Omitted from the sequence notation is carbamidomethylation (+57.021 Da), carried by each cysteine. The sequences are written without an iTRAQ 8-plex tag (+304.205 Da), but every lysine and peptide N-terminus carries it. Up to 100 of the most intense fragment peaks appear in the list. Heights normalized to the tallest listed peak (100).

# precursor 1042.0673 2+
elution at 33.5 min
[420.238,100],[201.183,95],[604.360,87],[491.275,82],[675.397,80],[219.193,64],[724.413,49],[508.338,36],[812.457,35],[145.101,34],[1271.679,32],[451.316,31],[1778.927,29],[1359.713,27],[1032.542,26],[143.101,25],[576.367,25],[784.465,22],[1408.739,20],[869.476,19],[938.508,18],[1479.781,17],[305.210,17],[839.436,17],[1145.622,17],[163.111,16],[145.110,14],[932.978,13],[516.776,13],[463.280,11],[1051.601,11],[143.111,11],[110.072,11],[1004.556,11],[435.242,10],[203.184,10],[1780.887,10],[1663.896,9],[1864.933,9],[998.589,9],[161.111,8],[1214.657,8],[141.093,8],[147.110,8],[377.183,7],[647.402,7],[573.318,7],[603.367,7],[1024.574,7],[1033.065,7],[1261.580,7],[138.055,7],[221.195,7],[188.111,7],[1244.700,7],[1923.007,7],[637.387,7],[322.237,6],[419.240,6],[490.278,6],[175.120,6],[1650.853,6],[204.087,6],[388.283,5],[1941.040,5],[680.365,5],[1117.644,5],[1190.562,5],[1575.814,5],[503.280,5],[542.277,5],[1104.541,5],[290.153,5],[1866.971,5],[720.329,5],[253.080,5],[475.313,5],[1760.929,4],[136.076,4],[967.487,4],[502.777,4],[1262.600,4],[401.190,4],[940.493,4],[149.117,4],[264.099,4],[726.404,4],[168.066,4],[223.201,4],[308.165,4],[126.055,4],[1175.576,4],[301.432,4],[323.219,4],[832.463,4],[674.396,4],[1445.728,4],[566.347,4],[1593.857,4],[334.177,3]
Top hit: DAIAHGYIVDSEGK (confidence 0.99)
Formula: C78[13C]14H147N23[15N]2O29; Neutral mass: 2082.120 Da; Order not shown by the fragments: none
Labelled peaks: 420.238 (b1) | 604.360 (b3) | 491.275 (b2) | 675.397 (b4) | 724.413 (y4) | 508.338 (y2) | 812.457 (b5) | 1271.679 (y9) | 451.316 (y1) | 1359.713 (b10) | 1032.542 (b7) | 576.367 (a3) | 784.465 (a5) | 1408.739 (y10) | 869.476 (b6) | 938.508 (y6) | 1479.781 (y11) | 305.210 (cleaved tag) | 839.436 (y5) | 1145.622 (b8) | 516.776 (b7 2+) | 463.280 (a2) | 1051.601 (y7) | 110.072 (imm(H)) | 1663.896 (y13) | 1214.657 (y8) | 647.402 (a4) | 573.318 (b8 2+) | 1033.065 (p-H2O 2+) | 1244.700 (b9) | 637.387 (y3) | 680.365 (b10 2+) | 1575.814 (b12) | 136.076 (imm(Y)) | 832.463 (y13 2+) | 334.177 (GYI internal)

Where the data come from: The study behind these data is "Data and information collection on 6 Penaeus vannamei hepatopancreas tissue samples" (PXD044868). The sample analysed here came from Penaeus vannamei. Recorded for this sample: material: hepatopancreas; treatment: white spot syndrome virus infection; time: 12 h post infection. Proteins were cut into peptides with trypsin. Data were collected on Q Exactive HF.